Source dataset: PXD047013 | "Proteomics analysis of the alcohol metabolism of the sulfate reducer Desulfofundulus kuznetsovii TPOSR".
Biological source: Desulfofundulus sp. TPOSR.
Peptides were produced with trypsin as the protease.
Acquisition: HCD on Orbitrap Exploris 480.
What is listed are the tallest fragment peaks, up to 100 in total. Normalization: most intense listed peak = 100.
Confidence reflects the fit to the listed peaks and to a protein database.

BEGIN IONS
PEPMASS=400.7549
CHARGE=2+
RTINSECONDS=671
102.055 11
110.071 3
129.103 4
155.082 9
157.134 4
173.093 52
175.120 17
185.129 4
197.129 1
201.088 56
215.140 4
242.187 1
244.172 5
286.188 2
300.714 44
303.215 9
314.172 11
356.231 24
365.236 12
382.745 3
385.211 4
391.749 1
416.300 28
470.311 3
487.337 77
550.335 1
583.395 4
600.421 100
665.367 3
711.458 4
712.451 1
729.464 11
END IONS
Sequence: AELALKR (confident)
Modifications: none; Chemical formula: C35H65N11O10; Monoisotopic mass: 799.4916 Da; Error: +4.6 ppm; Matched intensity: 94%; Backbone bonds with an ion: 6 of 6; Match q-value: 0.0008
Peaks accounted for:
m/z 102.06: imm. E
m/z 157.13: int LA-CO
m/z 173.09: a2
m/z 175.12: y1
m/z 185.13: int LA
m/z 201.09: b2
m/z 242.19: int LK
m/z 244.17: y4(2+)
m/z 286.19: y2-NH3
m/z 300.71: y5(2+)
m/z 303.22: y2
m/z 314.17: b3
m/z 356.23: y6-H2O(2+)
m/z 365.24: y6(2+)
m/z 385.21: b4
m/z 391.75: prec-H2O(2+)
m/z 416.30: y3
m/z 470.31: y4-NH3
m/z 487.34: y4
m/z 583.40: y5-NH3
m/z 600.42: y5
m/z 711.46: y6-H2O
m/z 729.46: y6